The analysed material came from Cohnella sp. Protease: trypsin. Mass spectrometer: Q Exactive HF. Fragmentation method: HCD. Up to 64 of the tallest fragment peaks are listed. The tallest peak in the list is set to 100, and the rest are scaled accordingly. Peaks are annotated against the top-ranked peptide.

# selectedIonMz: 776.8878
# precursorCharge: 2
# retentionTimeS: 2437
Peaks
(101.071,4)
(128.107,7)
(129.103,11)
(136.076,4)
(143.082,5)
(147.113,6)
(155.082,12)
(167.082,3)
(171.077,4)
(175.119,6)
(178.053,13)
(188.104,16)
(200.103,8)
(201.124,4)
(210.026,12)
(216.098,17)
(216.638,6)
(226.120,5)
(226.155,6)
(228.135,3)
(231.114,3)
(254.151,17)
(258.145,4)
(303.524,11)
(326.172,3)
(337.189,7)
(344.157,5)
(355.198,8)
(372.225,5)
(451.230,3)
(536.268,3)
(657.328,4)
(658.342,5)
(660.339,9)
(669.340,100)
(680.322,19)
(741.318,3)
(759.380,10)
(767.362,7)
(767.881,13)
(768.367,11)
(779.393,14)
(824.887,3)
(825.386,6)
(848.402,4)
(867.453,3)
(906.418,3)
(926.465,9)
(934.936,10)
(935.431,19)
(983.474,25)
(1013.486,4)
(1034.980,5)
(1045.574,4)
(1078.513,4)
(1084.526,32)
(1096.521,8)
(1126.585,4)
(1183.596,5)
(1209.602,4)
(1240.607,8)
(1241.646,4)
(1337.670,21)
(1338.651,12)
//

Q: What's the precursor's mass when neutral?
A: From (m/z − 1.00728) × 2 we get 1551.761 Da.

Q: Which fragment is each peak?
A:
147.113,y1
536.268,y6
680.322,y8
779.393,y9
926.465,y10
983.474,y11
1084.526,y12
1183.596,y13
1240.607,y14
1337.670,y15
669.340,y15++
216.098,b2
129.103,y1-H2O
660.339,y15-H2O++
451.230,b5-H2O
188.104,a2
767.881,precursor-H2O++
768.367,precursor-NH3++
155.082,internal-PG
201.124,internal-VT
254.151,internal-PGV
258.145,internal-GVT
355.198,internal-TPGV

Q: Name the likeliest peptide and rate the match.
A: NTPGVTGFVGSTGSGSK
Probability correct: 99%
Other candidates: none found

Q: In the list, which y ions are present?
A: y1, y6, y8, y9, y10, y11, y12, y13, y14 and y15.

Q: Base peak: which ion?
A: Ion y15++ is the peak at m/z 669.340: the last 15 residues (PGVTGFVGSTGSGSK), charge 2+.

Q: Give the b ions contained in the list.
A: b2.

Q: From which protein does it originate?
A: Transcription termination/antitermination protein NusG (nusG, A0A3D9HU99, Cohnella phaseoli), residues 81 to 97; number of other genes with the same peptide: 1.